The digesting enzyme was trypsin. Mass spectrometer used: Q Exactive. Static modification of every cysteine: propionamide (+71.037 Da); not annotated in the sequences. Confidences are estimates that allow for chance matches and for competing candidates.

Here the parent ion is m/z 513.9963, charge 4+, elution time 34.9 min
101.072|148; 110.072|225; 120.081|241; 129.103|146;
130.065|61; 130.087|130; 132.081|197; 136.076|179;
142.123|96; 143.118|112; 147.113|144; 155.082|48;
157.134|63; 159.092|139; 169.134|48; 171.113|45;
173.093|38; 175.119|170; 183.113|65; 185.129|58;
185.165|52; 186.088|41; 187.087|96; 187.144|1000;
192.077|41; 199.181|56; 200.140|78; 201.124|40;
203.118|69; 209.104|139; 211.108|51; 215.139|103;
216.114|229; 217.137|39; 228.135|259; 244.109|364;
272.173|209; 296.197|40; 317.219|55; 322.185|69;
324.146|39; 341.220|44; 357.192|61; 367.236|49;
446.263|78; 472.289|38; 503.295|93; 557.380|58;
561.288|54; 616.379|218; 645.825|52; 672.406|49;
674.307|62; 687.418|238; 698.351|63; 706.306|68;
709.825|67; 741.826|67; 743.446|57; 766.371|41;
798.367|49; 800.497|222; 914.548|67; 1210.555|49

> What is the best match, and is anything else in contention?
TIGWIAHWNEM(ox)HDEGIK (confidence 98%)

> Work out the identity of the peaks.
- 110.072: Imm-H
- 129.103: y(1)-H2O
- 130.087: y(1)-NH3
- 147.113: y(1)
- 159.092: Imm-W
- 187.144: a(2)
- 215.139: b(2)
- 317.219: y(3)
- 322.185: int(IAH)
- 357.192: int(IGW)
- 446.263: y(4)
- 561.288: y(5)
- 674.307: y(11)-CH4SO^2
- 698.351: y(6)
- 706.306: y(11)^2
- 709.825: y(12)-CH4SO^2
- 741.826: y(12)^2
- 766.371: y(13)-CH4SO^2
- 798.367: y(13)^2
- 1210.555: y(10)-CH4SO

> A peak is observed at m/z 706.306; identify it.
For m/z 706.306, the assignment is y(11)^2: the last 11 residues (HWNEMHDEGIK), charge 2+.

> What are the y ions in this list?
y1, y3, y4, y5, y6, y11, y12 and y13.

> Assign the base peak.
m/z 187.144, ion a(2), the first 2 residues (TI), charge 1+, minus CO.